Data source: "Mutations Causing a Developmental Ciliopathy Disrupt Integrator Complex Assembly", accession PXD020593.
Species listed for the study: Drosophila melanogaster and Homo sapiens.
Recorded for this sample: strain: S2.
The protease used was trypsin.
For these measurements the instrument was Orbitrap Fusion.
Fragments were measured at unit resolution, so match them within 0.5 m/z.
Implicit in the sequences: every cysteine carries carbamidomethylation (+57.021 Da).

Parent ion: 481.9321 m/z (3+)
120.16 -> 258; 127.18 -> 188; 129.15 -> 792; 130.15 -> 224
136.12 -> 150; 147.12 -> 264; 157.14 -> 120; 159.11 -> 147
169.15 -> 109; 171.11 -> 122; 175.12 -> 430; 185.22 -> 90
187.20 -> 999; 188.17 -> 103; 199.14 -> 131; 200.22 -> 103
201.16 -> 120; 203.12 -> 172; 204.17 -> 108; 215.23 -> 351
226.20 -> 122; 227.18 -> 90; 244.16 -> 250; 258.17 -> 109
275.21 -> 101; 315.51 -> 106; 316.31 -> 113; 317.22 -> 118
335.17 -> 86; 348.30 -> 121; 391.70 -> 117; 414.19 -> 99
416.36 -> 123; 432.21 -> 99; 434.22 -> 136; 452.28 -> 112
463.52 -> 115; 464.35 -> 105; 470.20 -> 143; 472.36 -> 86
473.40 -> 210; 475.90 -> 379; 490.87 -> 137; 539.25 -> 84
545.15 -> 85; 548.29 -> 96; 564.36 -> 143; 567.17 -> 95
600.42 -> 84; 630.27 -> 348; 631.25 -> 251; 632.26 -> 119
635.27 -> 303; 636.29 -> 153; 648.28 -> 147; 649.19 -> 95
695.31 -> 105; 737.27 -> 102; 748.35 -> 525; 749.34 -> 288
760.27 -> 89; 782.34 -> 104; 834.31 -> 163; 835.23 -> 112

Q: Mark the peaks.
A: {"y3 2+": 187.20, "y1-H2O": 129.15, "precursor-H2O 3+": 475.90, "y1": 147.12, "imm F": 120.16, "y2": 244.16, "y4": 470.20, "y10 2+": 564.36, "y9 2+": 490.87, "y6 2+": 348.30, "b3": 317.22, "y7 2+": 391.70, "y4-H2O": 452.28, "y6": 695.31, "y7": 782.34}

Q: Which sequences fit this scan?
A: QSTFVVSPKPEPK
Estimated confidence: very high

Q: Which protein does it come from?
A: LD08056p (sip2, Q7KTL5, Drosophila melanogaster), residues 410 to 422 (other genes whose proteins hold it: 2).

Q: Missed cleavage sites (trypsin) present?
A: None present.

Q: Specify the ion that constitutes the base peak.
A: You are looking at y3 2+ at m/z 187.20, which corresponds to the last 3 residues (EPK), charge 2+.

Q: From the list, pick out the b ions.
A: b3.